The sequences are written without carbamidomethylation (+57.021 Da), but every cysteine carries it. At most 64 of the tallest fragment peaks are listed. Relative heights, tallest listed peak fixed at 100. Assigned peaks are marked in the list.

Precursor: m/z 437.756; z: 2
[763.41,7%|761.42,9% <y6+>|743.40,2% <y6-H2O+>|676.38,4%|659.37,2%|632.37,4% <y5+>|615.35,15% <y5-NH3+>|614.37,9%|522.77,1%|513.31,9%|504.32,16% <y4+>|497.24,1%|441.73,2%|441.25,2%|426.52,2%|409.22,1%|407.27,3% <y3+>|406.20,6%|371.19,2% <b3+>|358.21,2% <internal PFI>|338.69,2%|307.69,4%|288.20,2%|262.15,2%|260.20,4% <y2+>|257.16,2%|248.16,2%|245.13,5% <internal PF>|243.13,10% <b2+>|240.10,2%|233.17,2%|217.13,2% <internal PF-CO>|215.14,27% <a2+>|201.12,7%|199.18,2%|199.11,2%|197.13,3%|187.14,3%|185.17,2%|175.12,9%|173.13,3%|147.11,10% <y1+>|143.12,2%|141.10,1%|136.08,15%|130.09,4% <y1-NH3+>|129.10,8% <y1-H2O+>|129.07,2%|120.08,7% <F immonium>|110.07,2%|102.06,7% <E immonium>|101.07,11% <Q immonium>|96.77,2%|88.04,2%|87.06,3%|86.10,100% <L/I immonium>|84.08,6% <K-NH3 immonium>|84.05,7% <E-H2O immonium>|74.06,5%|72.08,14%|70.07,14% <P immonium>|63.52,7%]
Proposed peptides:
1) LEQPFIK - confident
Modifications: none; Formula: C42H67N9O11; Monoisotopic mass: 873.4960 Da; Bond coverage: 6 of 6; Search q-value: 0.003; Measured neutral mass: 873.497 Da; Termini: one end was not made by the enzyme; Residues whose order the peaks leave open: none

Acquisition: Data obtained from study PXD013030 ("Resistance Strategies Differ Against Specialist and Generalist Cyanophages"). Sample conditions: organism: Synechococcus; treatment: cyanophage infection. Digestion protease: trypsin. For these measurements the instrument was Q Exactive and fragmentation was done by HCD.